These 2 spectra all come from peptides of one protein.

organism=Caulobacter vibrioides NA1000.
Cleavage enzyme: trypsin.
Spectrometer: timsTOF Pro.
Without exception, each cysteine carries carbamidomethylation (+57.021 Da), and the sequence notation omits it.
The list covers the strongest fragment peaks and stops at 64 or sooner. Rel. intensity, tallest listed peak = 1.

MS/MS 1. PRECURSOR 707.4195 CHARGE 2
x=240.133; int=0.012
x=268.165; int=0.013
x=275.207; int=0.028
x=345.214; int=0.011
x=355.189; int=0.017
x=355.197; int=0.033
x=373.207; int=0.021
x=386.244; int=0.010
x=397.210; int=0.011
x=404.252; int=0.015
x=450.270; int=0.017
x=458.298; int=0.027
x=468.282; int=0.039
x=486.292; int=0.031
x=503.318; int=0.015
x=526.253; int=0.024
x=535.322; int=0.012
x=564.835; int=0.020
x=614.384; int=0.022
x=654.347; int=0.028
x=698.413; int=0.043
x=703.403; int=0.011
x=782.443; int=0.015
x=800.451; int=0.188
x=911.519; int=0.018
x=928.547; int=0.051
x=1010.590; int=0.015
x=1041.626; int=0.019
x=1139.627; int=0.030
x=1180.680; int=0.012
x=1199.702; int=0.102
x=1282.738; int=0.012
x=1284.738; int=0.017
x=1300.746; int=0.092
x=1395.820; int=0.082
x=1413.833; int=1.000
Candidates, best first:
1. ITASLKPAEVEKK [99%]
Ion assignments: 275.207 [y2], 404.252 [y3], 503.318 [y4], 703.403 [y6], 800.451 [y7], 928.547 [y8], 1041.626 [y9], 564.835 [y10++], 1199.702 [y11], 1300.746 [y12], 373.207 [b4], 486.292 [b5], 614.384 [b6], 911.519 [b9], 1010.590 [b10], 1139.627 [b11], 386.244 [y3-H2O], 782.443 [y7-H2O], 1282.738 [y12-H2O], 268.165 [b3-H2O], 355.197 [b4-H2O], 468.282 [b5-H2O], 345.214 [a4], 458.298 [a5], 698.413 [p-H2O++], 1413.833 [p], 397.210 [int PAEV], 526.253 [int PAEVE], 654.347 [int PAEVEK]

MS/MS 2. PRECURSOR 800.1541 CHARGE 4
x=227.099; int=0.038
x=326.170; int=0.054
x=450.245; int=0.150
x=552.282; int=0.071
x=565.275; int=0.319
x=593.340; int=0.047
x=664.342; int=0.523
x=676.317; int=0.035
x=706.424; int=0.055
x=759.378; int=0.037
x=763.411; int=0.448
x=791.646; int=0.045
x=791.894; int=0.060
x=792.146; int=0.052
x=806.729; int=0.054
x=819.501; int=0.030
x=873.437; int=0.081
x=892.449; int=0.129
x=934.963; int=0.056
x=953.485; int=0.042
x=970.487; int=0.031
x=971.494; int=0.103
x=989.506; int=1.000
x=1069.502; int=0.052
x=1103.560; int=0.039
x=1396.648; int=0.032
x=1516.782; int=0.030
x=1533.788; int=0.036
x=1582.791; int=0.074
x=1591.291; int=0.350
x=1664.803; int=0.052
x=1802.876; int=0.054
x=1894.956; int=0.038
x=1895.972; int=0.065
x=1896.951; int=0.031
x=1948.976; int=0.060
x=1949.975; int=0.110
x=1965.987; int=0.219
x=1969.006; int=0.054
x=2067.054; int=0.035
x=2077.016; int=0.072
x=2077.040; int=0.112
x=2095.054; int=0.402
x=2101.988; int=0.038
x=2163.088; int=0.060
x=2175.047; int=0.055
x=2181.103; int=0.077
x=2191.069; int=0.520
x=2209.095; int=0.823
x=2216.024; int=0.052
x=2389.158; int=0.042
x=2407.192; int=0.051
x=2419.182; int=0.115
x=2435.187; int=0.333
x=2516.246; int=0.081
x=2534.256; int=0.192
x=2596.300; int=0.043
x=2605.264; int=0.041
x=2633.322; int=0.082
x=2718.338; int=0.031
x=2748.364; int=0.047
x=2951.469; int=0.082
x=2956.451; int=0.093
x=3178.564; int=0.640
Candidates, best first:
1. QLTHLLIYNNGEHPHQAQNPEVVDFAGR [99%]
Ion assignments: 450.245 [y4], 565.275 [y5], 664.342 [y6], 763.411 [y7], 892.449 [y8], 989.506 [y9], 1103.560 [y10], 552.282 [y10++], 1664.803 [y15], 2101.988 [y19], 2216.024 [y20], 2605.264 [y23], 2718.338 [y24], 2956.451 [y26], 593.340 [b5], 706.424 [b6], 819.501 [b7], 1533.788 [b13], 1895.972 [b16], 2095.054 [b18], 2209.095 [b19], 2435.187 [b21], 2534.256 [b22], 2633.322 [b23], 2748.364 [b24], 971.494 [y9-H2O], 326.170 [b3-NH3], 1948.976 [b17-H2O], 1949.975 [b17-NH3], 2077.040 [b18-H2O], 2191.069 [b19-H2O], 2516.246 [b22-H2O], 2067.054 [a18], 2181.103 [a19], 2407.192 [a21], 676.317 [int PHQAQN]

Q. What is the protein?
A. Large ribosomal subunit protein uL13 (rplM, A0A0H3C7X8).

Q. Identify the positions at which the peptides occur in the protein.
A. ITASLKPAEVEKK (4-16), QLTHLLIYNNGEHPHQAQNPEVVDFAGR (122-149).

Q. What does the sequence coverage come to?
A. 41 of 157 residues; coverage 26%.